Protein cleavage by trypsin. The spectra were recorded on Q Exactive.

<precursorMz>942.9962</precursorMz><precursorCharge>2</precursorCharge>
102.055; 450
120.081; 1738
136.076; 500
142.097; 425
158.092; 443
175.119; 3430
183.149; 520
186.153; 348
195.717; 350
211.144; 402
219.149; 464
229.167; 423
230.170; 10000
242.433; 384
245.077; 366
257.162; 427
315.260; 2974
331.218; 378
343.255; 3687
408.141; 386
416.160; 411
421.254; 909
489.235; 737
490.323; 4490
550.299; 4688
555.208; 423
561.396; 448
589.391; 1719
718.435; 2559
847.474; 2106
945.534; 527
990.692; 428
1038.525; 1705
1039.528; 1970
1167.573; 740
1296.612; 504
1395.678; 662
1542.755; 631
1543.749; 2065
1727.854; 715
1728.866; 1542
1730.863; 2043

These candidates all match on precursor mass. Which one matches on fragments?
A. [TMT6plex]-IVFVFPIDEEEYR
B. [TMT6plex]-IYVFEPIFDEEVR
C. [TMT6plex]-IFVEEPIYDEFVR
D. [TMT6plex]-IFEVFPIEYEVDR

Chosen: C ([TMT6plex]-IFVEEPIYDEFVR). Match counts for b and y ions: 5 for A, 3 for B, 13 for C and 7 for D.

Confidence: 99%
Peak identities:
y1: 175.119
y3: 421.254
y4: 550.299
y8: 1038.525
y9: 1167.573
y10: 1296.612
y11: 1395.678
y12: 1542.755
b1: 343.255
b2: 490.323
b3: 589.391
b4: 718.435
b5: 847.474
y1-NH3: 158.092
y2-NH3: 257.162
a1: 315.260
a3: 561.396
int(PI-CO): 183.149
int(PI): 211.144
int(DE): 245.077
int(YDE): 408.141
int(PIYD): 489.235
int(YDEF): 555.208
immonium E: 102.055
immonium F: 120.081
immonium Y: 136.076
whole tag: 230.170
y8 13C: 1039.528